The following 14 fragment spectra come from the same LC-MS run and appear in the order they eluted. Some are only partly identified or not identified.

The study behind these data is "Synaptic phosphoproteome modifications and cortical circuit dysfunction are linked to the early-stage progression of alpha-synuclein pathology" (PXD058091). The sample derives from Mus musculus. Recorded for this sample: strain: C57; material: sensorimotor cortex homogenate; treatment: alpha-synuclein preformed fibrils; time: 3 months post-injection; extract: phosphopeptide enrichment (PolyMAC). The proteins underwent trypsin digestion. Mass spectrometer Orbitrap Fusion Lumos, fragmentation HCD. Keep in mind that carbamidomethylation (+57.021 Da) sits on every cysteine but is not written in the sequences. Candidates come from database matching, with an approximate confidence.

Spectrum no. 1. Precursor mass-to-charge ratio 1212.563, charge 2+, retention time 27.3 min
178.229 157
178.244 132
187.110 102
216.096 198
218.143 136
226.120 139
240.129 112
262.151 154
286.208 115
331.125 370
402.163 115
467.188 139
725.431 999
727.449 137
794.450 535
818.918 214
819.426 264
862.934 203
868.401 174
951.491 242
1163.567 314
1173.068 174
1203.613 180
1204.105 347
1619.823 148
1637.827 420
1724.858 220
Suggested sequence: SQDATVSPGSEQSEKS[+79.9663]PGPIVSR selected as M+1
Posterior probability: 90%
What each peak is:
y2	262.15
y7	725.43
b2	216.10
b3	331.13
b4	402.16
y8-H3PO4	794.45
y16-H3PO4++	818.92
y16-H3PO4++ isotope	819.43

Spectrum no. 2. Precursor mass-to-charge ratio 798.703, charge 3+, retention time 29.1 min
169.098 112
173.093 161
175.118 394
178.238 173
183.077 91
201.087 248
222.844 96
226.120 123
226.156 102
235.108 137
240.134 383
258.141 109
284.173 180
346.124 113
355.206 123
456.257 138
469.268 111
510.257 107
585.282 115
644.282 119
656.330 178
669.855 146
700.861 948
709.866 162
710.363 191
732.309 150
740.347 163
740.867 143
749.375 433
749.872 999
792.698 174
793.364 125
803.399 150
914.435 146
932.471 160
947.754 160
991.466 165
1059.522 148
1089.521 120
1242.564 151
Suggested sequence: AEEKTEDMKN[+0.9840]SAQQFAETAHK
Posterior probability: 80%
Other candidates: AEEKTEDMKNSAQQFAETAHK selected as M+1 - 5%
What each peak is (first sequence):
y2	284.17
y3	355.21
y4	456.26
y6	656.33
y7	803.40
y9	1059.52
b2	201.09
b13++	732.31
y8-NH3	914.44
b2-H2O	183.08
a2	173.09
prec-H2O+++	792.70
int TED	346.12

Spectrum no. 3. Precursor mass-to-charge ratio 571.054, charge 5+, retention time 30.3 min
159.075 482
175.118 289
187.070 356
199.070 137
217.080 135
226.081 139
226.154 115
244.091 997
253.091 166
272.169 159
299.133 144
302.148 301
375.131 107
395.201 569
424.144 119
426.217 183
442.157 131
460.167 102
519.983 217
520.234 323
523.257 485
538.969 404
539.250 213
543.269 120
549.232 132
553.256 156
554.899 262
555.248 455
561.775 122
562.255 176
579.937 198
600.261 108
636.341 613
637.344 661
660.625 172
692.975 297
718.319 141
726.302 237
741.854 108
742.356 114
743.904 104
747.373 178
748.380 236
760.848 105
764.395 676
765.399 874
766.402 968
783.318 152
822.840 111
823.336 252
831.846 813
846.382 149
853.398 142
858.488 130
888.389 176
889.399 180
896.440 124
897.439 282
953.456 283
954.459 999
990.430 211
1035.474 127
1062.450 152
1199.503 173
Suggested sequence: ENSEVNTPGFLPNHDHSEQYEHNR selected as M+1
Posterior probability: 50%
Other candidates: ENSEVN[+0.9840]TPGFLPNHDHSEQYEHNR - 50%
What each peak is (first sequence):
y1	175.12
y3	426.22
y5	718.32
y6	846.38
y8	1062.45
y9	1199.50
y9++	600.26
y11++	726.30
y12++	783.32
y13++	831.85
y13+++	554.90
y14++	888.39
y16++	990.43
y16+++	660.63
y17+++	692.98
b2	244.09
b4	460.17
y13-H2O++	822.84
y13-NH3++	823.34
b2-H2O	226.08
b4-H2O	442.16
int PGF	302.15

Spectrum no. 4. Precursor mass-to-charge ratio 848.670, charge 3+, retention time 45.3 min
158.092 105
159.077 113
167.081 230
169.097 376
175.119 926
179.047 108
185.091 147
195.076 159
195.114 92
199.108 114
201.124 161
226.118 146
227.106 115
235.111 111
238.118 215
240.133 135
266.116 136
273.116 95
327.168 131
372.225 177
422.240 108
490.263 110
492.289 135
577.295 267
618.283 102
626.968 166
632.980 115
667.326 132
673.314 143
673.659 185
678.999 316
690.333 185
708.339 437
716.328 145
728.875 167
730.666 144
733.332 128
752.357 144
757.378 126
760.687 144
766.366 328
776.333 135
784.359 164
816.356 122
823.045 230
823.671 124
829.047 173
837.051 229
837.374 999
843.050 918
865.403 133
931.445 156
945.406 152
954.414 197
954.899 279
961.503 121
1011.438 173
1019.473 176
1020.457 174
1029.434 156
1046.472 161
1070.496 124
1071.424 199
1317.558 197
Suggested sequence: ASPALGSGHHDGS[+79.9663]GDS[+79.9663]LEMSSLDR selected as M+1
Posterior probability: 45%
Other candidates: ASPALGS[+79.9663]GHHDGSGDS[+79.9663]LEMSSLDR selected as M+1 - 35%; ASPALGS[+79.9663]GHHDGS[+79.9663]GDSLEMSSLDR selected as M+1 - 5%
What each peak is (first sequence):
y1	175.12
y4	490.26
y5	577.30
y6	708.34
y7	837.37
b2	159.08
b4	327.17
y1-NH3	158.09
y2-NH3	273.12
y6-H2O	690.33
y9-H3PO4	1019.47
b3-H2O	238.12
b5-H2O	422.24

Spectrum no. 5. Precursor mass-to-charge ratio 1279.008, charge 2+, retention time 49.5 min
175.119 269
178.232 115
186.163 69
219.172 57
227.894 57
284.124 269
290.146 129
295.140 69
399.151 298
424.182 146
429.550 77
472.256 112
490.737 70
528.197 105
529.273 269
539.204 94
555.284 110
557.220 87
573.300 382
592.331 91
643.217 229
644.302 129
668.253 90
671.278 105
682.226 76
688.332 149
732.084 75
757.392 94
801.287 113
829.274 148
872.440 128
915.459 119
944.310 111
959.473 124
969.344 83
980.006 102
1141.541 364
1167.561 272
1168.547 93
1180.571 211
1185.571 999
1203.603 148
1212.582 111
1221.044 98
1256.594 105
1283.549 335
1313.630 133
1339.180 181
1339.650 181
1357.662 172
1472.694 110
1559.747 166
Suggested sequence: TGPGEDEDGEDTAPESALDTS[+79.9663]LDR
Posterior probability: 90%
Other candidates: TGPGEDEDGEDTAPESALDT[+79.9663]SLDR - 10%
What each peak is (first sequence):
y1	175.12
y2	290.15
y5	671.28
y11	1283.55
b6	557.22
b8	801.29
y4-H3PO4	472.26
y5-H3PO4	573.30
y6-H3PO4	688.33
y8-H3PO4	872.44
y9-H3PO4	959.47
y11-H3PO4	1185.57
y13-H3PO4	1357.66
y14-H3PO4	1472.69
b4-H2O	295.14
b5-H2O	424.18
b6-H2O	539.20
b7-H2O	668.25
b10-H2O	969.34
int PGE	284.12
int PGED	399.15
int PGEDED	643.22

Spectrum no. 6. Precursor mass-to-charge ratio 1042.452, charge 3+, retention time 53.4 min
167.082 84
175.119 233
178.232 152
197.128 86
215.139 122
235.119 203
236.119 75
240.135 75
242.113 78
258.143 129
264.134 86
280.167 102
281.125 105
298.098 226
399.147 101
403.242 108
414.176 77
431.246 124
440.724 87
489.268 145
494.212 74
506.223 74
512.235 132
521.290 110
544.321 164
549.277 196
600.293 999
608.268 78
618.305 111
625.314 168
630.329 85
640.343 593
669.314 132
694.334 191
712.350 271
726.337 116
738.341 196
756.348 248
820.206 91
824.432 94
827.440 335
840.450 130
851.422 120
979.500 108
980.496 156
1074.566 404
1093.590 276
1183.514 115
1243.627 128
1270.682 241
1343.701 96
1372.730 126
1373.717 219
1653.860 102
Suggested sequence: CHTLLSPVTEESGEEGTNSEISS[+79.9663]PPACR selected as M+1
Posterior probability: 85%
Other candidates: something unlisted - 15%
What each peak is:
y1	175.12
y5	600.29
b2	298.10
b3	399.15
b4	512.24
b5	625.31
b6	712.35
y6-H3PO4	669.31
y7-H3PO4	756.35
b4-H2O	494.21
b6-H2O	694.33

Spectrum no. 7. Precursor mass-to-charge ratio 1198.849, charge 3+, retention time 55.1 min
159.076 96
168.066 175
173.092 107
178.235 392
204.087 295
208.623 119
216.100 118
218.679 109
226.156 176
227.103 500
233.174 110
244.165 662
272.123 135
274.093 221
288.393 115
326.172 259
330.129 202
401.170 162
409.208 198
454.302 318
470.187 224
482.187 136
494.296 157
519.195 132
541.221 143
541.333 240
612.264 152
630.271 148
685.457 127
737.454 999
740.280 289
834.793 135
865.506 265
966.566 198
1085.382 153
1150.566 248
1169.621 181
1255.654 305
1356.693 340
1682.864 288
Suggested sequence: AEEAASASADGDPS[+79.9663]GEEEEPEVTSSDTGAPVSPLPK selected as M+1
Posterior probability: 70%
Other candidates: AEEAASAS[+79.9663]ADGDPSGEEEEPEVTSSDTGAPVSPLPK selected as M+1 - 10%; AEEAAS[+79.9663]ASADGDPSGEEEEPEVTSSDTGAPVSPLPK selected as M+1 - 5%; something unlisted - 15%
What each peak is (first sequence):
y2	244.17
y4	454.30
y5	541.33
y7	737.45
y9	865.51
y10	966.57
y13	1255.65
y14	1356.69
b3	330.13
b4	401.17
b7	630.27
y2-H2O	226.16
b6-H2O	541.22
b7-H2O	612.26
a2	173.09
int AS	159.08
int EP	227.10
int EAA	272.12
int PEV	326.17
int PVSPL	494.30

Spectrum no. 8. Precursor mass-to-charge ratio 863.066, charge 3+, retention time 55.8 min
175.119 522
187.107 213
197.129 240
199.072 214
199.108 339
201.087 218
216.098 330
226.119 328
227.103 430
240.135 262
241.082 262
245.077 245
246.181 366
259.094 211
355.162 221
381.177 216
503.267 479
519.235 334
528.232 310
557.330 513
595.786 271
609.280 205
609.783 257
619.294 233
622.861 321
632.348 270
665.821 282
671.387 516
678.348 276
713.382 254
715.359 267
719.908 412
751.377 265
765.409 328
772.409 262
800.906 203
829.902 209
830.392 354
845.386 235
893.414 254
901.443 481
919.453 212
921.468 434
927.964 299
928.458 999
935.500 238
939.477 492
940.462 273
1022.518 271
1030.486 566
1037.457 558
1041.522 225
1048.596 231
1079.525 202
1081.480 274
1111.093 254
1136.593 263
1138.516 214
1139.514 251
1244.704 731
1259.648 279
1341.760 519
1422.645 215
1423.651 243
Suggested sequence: KM[+15.9949]QVPTAEEMSSLTPESS[+79.9663]PELAK selected as M+1
Posterior probability: 65%
Other candidates: KM[+15.9949]QVPTAEEMSSLTPES[+79.9663]SPELAK selected as M+1 - 25%
What each peak is (first sequence):
y5	557.33
y9	1037.46
y9++	519.24
y10	1138.52
b4	503.27
b7	772.41
b8	901.44
b9	1030.49
y7-H3PO4	713.38
y9-H3PO4	939.48
int PTAEE	528.23
y10 isotope	1139.51

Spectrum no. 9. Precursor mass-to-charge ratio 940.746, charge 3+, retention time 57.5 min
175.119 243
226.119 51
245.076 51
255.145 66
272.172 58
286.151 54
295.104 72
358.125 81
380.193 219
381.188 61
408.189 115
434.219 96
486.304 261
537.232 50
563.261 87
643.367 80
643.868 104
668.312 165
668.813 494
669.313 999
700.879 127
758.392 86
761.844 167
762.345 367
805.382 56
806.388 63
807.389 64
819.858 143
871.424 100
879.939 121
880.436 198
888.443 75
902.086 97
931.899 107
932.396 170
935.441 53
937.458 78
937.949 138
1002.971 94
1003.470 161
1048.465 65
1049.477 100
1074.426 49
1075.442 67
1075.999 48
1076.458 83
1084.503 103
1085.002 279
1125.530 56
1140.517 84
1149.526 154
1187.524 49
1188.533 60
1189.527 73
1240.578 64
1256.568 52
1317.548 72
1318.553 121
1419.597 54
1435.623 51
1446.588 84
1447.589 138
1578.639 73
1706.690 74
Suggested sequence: QNSLEY[+79.9663]MDQN[+0.9840]DDRLKSEADTLPR selected as M+1
Posterior probability: 80%
Other candidates: QNSLEY[+79.9663]MDQ[+0.9840]NDDRLKSEADTLPR selected as M+1 - 10%
What each peak is (first sequence):
y1	175.12
y2	272.17
y4	486.30
y8	888.44
y11++	643.37
y12++	700.88
y13++	758.39
y15++	879.94
y16++	937.46
y17++	1002.97
b17++	1074.43
y2-NH3	255.15
y8-NH3	871.42
y14-NH3++	807.39
y11++ isotope	643.87
y15++ isotope	880.44
y17++ isotope	1003.47

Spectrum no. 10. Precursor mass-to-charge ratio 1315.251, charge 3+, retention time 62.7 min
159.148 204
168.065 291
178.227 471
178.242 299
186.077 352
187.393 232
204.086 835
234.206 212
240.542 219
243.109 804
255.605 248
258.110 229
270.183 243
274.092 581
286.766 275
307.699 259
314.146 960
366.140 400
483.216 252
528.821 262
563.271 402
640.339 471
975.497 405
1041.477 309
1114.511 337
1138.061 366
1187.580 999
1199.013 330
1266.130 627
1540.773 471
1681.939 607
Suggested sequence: NQALNS[+79.9663]TN[+0.9840]GELNTDDPTAGHSNAPIAAPAEVEVADETK selected as M+1
Posterior probability: 40%
Other candidates: NQALN[+0.9840]S[+79.9663]TNGELNTDDPTAGHSNAPIAAPAEVEVADETK selected as M+1 - 10%; NQALNS[+79.9663]TNGELN[+0.9840]TDDPTAGHSNAPIAAPAEVEVADETK selected as M+1 - 5%; something unlisted - 45%
What each peak is (first sequence):
y5	563.27
y11	1187.58
y23++	1138.06
b2	243.11
b3	314.15

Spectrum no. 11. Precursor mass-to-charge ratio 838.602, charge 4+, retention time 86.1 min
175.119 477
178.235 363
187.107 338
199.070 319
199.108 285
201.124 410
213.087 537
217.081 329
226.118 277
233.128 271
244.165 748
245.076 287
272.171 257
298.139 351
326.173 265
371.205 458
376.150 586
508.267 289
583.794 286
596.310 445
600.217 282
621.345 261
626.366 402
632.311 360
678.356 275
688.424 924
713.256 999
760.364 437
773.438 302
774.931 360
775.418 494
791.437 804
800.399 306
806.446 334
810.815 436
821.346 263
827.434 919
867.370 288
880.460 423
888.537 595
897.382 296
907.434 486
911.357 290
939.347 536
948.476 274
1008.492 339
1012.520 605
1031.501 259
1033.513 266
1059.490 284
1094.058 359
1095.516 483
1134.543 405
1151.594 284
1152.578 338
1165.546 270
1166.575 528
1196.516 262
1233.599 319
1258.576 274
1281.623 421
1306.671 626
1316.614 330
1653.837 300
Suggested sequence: ESES[+79.9663]SDHPPMVSEEDISVGYSTFQDCLPK selected as M+1
Posterior probability: 35%
Other candidates: ESESS[+79.9663]DHPPMVSEEDISVGYSTFQDCLPK selected as M+1 - 35%; ESESSDHPPMVS[+79.9663]EEDISVGYSTFQDCLPK selected as M+1 - 5%; something unlisted - 25%
What each peak is (first sequence):
y2	244.17
y5	632.31
y6	760.36
y7	907.43
y8	1008.49
y9	1095.52
y10	1258.58
b2	217.08
b2-H2O	199.07

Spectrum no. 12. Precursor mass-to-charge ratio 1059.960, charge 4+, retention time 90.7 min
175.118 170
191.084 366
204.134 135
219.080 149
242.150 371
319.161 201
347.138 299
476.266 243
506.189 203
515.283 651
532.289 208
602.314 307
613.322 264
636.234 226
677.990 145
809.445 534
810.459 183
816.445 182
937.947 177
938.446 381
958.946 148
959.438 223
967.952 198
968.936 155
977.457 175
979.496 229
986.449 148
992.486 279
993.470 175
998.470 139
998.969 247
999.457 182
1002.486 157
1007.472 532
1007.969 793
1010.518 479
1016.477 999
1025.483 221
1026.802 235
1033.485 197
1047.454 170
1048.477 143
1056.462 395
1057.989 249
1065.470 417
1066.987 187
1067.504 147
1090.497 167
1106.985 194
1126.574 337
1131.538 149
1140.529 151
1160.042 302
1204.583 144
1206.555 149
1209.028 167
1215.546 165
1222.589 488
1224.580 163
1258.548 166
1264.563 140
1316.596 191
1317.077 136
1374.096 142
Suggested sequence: SMQFDDSIGVLQANSQGFT[+79.9663]PPGMDRSS[+79.9663]PDNSPVHGMLR selected as M+1
Posterior probability: 55%
Other candidates: SMQFDDSIGVLQANSQGFT[+79.9663]PPGMDRS[+79.9663]SPDNSPVHGMLR selected as M+1 - 10%; SMQFDDS[+79.9663]IGVLQANSQGFTPPGMDRSS[+79.9663]PDNSPVHGMLR selected as M+1 - 10%; SMQFDDSIGVLQANS[+79.9663]QGFTPPGMDRSS[+79.9663]PDNSPVHGMLR selected as M+1 - 5%; something unlisted - 20%
What each peak is (first sequence):
y1	175.12
y4	476.27
y5	613.32
y7	809.45
y9	1010.52
y11	1222.59
y19++	1065.47
b2	219.08
b3	347.14
y11-H2O	1204.58
y18-H3PO4++	967.95
y19-H3PO4++	1016.48
y19-H2O++	1056.46
y20-H3PO4++	1106.99
y22-H3PO4++	1209.03
a2	191.08
int QFDD	506.19

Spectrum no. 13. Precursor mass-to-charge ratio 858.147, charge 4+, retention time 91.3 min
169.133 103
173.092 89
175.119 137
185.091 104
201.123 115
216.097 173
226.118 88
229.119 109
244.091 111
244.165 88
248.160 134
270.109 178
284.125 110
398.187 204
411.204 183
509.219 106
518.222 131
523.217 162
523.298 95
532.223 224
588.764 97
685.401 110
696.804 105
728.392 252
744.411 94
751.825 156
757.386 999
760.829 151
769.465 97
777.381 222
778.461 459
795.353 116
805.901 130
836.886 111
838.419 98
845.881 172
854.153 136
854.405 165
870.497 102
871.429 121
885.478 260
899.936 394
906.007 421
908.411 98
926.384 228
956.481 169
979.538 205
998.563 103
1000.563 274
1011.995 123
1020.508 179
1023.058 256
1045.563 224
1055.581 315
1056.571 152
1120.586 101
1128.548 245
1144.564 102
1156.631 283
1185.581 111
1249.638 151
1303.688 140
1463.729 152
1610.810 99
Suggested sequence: not identified

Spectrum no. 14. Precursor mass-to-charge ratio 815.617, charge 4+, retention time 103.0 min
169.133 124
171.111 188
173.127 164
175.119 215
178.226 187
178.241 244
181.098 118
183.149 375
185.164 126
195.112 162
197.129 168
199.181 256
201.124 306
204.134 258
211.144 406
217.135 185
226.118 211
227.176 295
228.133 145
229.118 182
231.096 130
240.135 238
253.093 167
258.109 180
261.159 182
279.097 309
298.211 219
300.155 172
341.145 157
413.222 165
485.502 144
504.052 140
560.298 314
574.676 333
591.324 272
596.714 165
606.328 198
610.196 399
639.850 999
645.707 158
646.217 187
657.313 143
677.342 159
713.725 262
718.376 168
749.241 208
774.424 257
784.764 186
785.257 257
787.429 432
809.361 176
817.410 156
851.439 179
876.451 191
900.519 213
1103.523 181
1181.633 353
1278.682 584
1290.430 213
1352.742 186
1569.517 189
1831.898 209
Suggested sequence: YDPDSGHDS[+79.9663]GAEDAAVEALPPFAFLTIGMGK selected as M+1
Posterior probability: 45%
Other candidates: YDPDS[+79.9663]GHDSGAEDAAVEALPPFAFLTIGMGK selected as M+1 - 40%
What each peak is (first sequence):
y2	204.13
y6	606.33
y11	1181.63
y11++	591.32
y12	1278.68
y12++	639.85
b2	279.10
b13++	713.73
b14++	749.24
b15++	784.76
y15-H2O++	787.43
int GAE	258.11
int AVE	300.16